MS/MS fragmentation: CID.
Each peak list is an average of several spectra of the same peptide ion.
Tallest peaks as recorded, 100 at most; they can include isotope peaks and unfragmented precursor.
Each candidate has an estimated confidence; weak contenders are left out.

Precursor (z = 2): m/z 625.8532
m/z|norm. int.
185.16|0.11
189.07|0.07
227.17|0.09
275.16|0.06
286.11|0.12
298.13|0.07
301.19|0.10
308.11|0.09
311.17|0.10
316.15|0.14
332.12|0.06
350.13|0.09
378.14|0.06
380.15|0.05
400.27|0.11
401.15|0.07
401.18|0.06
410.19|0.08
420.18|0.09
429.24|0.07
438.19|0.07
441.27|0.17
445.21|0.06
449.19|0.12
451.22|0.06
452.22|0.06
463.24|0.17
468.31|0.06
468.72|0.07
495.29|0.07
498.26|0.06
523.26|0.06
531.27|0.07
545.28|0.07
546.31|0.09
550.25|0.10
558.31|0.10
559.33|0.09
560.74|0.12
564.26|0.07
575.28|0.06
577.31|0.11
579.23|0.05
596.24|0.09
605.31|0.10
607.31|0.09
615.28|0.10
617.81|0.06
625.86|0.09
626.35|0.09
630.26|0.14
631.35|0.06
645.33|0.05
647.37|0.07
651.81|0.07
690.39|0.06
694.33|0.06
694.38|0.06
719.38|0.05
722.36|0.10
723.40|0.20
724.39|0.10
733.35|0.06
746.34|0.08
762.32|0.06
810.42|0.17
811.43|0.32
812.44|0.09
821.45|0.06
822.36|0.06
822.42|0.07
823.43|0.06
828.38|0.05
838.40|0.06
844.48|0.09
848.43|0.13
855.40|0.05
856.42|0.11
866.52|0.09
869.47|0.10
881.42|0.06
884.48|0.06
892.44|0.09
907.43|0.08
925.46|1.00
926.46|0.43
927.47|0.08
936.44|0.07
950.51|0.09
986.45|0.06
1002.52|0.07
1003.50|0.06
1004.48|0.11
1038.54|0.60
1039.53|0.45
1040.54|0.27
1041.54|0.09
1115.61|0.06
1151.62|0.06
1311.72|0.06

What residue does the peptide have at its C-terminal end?
Lysine, written K.

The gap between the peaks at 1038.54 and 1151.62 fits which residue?
The distance between the peaks is 113.08, which fits the residue mass of leucine or isoleucine (L/I), 113.08.

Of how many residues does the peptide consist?
Residue count: 11.

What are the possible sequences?
VLLDSFISTQK, 0.99

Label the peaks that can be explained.
185.16 [a2], 275.16 [y2], 298.13 [int. LDS-H2O], 316.15 [int. LDS], 332.12 [int. DSF-H2O], 350.13 [int. DSF], 441.27 [b4], 463.24 [y4], 558.31 [y5-H2O], 723.40 [y6], 810.42 [y7], 907.43 [y8-H2O], 925.46 [y8], 926.46 [y8 isotope], 927.47 [y8 2nd isotope], 1038.54 [y9], 1039.53 [y9 isotope], 1040.54 [y9 2nd isotope], 1041.54 [y9 3rd isotope], 1151.62 [y10]

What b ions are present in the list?
b4.

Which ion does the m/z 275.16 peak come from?
Identity of m/z 275.16: y2 - the last 2 residues (QK), charge 1+.